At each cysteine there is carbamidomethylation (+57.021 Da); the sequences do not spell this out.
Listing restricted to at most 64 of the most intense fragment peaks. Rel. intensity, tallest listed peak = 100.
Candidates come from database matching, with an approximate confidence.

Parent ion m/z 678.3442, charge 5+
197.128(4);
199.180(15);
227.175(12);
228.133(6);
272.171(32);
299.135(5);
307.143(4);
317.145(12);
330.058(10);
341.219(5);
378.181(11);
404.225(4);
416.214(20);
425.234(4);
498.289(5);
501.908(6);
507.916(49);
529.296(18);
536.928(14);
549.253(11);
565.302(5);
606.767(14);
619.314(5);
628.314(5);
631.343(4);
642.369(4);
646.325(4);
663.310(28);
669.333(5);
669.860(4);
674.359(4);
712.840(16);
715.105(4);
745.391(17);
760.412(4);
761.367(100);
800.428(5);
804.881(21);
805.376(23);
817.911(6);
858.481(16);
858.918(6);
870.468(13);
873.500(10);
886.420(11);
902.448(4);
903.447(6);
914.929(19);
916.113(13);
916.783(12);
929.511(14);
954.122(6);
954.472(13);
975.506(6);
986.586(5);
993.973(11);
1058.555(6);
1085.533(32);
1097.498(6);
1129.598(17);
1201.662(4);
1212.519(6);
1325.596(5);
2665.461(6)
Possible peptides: {"TSQVIILNHPGQISAGYSPVIDCHTAHIACK": "secure"}
Explained intensity: 61%
Backbone bonds with an ion: 16 of 30
Protein: Elongation factor 1-alpha 2 (EEF1A2, Q05639)
Protein positions: 341-371
Residues whose order the peaks leave open: T1-Q3, L7-I13, S14-A15, C23-A26, H27-I28, C30-K31
Peaks accounted for:
197.128(4) internal PV;
199.180(15) internal II-CO;
227.175(12) internal II;
228.133(6) internal QV;
272.171(32) unassigned;
299.135(5) b(3)-H2O;
307.143(4) y(2);
317.145(12) b(3);
330.058(10) unassigned;
341.219(5) internal QVI;
378.181(11) y(3);
404.225(4) unassigned;
416.214(20) b(4);
425.234(4) unassigned;
498.289(5) unassigned;
501.908(6) unassigned;
507.916(49) y(13)³⁺;
529.296(18) b(5);
536.928(14) y(14)³⁺;
549.253(11) y(9)²⁺;
565.302(5) unassigned;
606.767(14) y(10)²⁺;
619.314(5) unassigned;
628.314(5) y(5);
631.343(4) unassigned;
642.369(4) unassigned;
646.325(4) unassigned;
663.310(28) y(11)²⁺;
669.333(5) unassigned;
669.860(4) unassigned;
674.359(4) unassigned;
712.840(16) y(12)²⁺;
715.105(4) unassigned;
745.391(17) unassigned;
760.412(4) unassigned;
761.367(100) y(13)²⁺;
800.428(5) b(16)-NH3²⁺;
804.881(21) y(14)²⁺;
805.376(23) y(14)²⁺ M+1;
817.911(6) unassigned;
858.481(16) unassigned;
858.918(6) unassigned;
870.468(13) unassigned;
873.500(10) unassigned;
886.420(11) y(15)²⁺;
902.448(4) unassigned;
903.447(6) unassigned;
914.929(19) y(16)²⁺;
916.113(13) y(25)³⁺;
916.783(12) unassigned;
929.511(14) unassigned;
954.122(6) unassigned;
954.472(13) unassigned;
975.506(6) unassigned;
986.586(5) unassigned;
993.973(11) y(18)²⁺;
1058.555(6) unassigned;
1085.533(32) unassigned;
1097.498(6) y(9);
1129.598(17) unassigned;
1201.662(4) unassigned;
1212.519(6) y(10);
1325.596(5) y(11);
2665.461(6) unassigned

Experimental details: Material from Homo sapiens was analysed. Experimental condition: material: cell lysate tryptic digest; method: 1D RP UHPLC-MS/MS, 600 min gradient. Fragmentation was done with HCD.